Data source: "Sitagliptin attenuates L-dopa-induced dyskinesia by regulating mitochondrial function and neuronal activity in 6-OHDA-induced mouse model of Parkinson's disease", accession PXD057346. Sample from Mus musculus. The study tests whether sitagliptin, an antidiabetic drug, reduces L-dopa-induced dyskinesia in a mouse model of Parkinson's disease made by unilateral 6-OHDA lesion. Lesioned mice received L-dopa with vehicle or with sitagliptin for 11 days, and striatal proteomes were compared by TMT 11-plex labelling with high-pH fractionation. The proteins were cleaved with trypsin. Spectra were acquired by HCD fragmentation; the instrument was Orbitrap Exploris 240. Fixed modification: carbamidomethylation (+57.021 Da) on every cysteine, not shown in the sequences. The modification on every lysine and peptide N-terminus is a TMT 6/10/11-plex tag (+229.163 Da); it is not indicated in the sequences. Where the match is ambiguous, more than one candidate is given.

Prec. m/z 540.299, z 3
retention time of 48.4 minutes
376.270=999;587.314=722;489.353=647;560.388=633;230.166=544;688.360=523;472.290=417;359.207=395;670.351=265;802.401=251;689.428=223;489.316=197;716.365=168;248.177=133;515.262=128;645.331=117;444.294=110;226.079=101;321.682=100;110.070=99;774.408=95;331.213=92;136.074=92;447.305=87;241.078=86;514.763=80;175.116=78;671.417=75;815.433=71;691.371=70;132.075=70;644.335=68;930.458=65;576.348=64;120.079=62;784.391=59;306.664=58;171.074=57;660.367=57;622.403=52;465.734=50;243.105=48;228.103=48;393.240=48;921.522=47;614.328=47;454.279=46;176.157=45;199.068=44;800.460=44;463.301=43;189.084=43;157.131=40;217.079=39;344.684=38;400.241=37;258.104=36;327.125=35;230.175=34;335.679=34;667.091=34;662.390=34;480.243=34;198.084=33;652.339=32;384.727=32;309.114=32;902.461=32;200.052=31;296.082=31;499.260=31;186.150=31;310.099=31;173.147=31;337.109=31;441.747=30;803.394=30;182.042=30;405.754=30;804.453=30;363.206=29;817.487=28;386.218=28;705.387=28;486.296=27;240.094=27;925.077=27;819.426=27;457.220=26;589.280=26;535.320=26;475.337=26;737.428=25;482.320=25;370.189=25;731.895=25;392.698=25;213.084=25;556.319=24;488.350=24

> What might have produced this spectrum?
#1 EIN(deam)TNQEALK, 99%

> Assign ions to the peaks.
  376.270 y1+
  489.353 y2+
  560.388 y3+
  689.428 y4+
  817.487 y5+
  359.207 b1+
  472.290 b2+
  587.314 b3+
  688.360 b4+
  802.401 b5+
  930.458 b6+
  671.417 y4-H2O+
  800.460 y5-NH3+
  400.241 y5-H2O++
  454.279 b2-H2O+
  670.351 b4-H2O+
  784.391 b5-H2O+
  331.213 a1+
  444.294 a2+
  660.367 a4+
  774.408 a5+
  902.461 a6+
  189.084 N(deam)T-CO internal
  199.068 N(deam)T-H2O internal
  217.079 N(deam)T internal
  240.094 QE-H2O internal
  243.105 NQ internal
  258.104 QE internal
  230.166 whole tag

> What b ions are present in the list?
b1, b2, b3, b4, b5 and b6.

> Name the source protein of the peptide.
V-type proton ATPase 116 kDa subunit a 1 (Atp6v0a1, Q9Z1G4), residues 110 to 119.

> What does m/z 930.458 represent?
Assignment for m/z 930.458: b6+, i.e. the first 6 residues (EINTNQ), charge 1+.

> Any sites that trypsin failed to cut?
None were missed.